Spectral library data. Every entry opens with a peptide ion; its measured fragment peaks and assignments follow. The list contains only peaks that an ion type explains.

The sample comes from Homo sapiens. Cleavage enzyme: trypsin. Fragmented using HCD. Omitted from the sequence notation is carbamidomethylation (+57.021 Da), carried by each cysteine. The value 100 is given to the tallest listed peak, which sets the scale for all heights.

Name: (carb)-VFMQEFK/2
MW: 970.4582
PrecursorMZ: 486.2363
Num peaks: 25
101.071 7 imm(Q)
104.053 9 imm(M)
115.087 100 a1
120.081 87 imm(F)
129.102 11 y1-H2O
130.086 7 y1-NH3
143.081 35 b1
147.112 14 y1
251.122 8 internal FM-CO
258.107 12 internal QE
260.106 9 internal MQ
276.169 4 y2-H2O
279.115 5 internal FM
290.149 11 b2
294.181 27 y2
389.149 12 internal MQE
405.173 4 internal QEF
407.171 4 internal FMQ
423.223 14 y3
533.273 8 y4-H2O
534.257 18 y4-NH3
536.217 12 internal FMQE
551.281 19 y4
682.321 60 y5
829.389 79 y6
Estimated confidence: 0.99

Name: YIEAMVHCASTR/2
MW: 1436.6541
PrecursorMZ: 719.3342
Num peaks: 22
110.072 14 imm(H)
136.076 47 imm(Y)
175.120 13 y1
249.160 100 a2
277.155 34 b2
332.128 9 internal EAM
363.199 7 y3
366.168 15 y6++
406.200 21 b3
434.237 10 y4
477.236 23 b4
481.221 10 y8++
516.740 14 y9++
572.256 9 y10-H2O++
581.261 31 y10++
594.267 28 y5
637.803 20 y11++
731.327 68 y6
830.395 40 y7
961.436 33 y8
1032.467 31 y9
1161.516 55 y10
Estimated confidence: 0.99